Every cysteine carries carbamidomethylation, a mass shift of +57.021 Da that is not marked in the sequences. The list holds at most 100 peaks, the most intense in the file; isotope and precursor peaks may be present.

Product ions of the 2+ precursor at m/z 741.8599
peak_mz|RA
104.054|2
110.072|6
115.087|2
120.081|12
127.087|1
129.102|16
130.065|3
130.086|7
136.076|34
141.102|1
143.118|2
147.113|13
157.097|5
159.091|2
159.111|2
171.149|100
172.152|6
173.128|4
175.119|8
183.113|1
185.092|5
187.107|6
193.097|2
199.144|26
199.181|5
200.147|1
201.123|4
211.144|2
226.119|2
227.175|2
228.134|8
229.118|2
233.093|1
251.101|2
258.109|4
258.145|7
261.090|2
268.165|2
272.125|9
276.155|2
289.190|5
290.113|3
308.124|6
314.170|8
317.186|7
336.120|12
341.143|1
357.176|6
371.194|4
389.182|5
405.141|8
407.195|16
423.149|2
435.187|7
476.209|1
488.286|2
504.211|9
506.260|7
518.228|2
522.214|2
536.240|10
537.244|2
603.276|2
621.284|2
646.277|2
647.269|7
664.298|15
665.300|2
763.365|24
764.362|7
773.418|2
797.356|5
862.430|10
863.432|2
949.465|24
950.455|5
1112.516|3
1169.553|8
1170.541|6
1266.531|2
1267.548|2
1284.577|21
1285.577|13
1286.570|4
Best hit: VVDGYSVVQEMEK
Confidence: secure, 99%
PTMs: none
Chemical formula: C64H103N15O23S
Calculated mass: 1481.7072 Da
Matched intensity: 78%
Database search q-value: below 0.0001
Neutral mass: 1481.705 Da
Peaks accounted for: 171.149 a_2+, 136.076 Imm-Y, 199.144 b_2+, 763.365 y_6+, 949.465 y_8+, 1284.577 y_11+, 407.195 y_3+, 129.102 y_1-H2O+, 664.298 y_5+, 147.113 y_1+, 1285.577 y_11+ iso1, 336.120 internal DGY, 536.240 y_4+, 862.430 y_7+, 272.125 internal VDG, 228.134 internal VQ, 1169.553 y_10+, 314.170 b_3+, 130.086 y_1-NH3+, 647.269 y_5-NH3+, 435.187 internal VDGY, 258.145 y_2-H2O+, 764.362 y_6+ iso1, 308.124 internal GYS, 172.152 a_2+ iso1, 187.107 internal SV, 357.176 internal VQE, 389.182 y_3-H2O+, 258.109 internal QE, 371.194 b_4+, 1286.570 y_11+ iso2, 290.113 internal GYS-H2O, 1112.516 y_9+, 276.155 y_2+, 261.090 internal EM, 423.149 internal DGYS, 1267.548 y_11-NH3+, 863.432 y_7+ iso1, 646.277 y_5-H2O+, 603.276 b_6-H2O+, 621.284 b_6+, 537.244 y_4+ iso1, 518.228 y_4-H2O+, 251.101 internal YS, 665.300 y_5+ iso1, 159.111 internal SV-CO, 104.054 Imm-M, 233.093 internal EM-CO, 200.147 b_2+ iso1

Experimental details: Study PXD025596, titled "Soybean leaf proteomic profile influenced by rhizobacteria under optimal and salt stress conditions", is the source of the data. The sample analysed here came from Glycine max. Leaf protein extracted with a plant total protein kit after methanol/acetone washes, tryptic digestion, shotgun LC-MS/MS on Orbitrap, Mascot search against soybean RefSeq. The sample: material: leaf; setting: growth chamber, vermiculite; time: 28 days after planting. The sample was digested using trypsin. Instrument used: Q Exactive HF.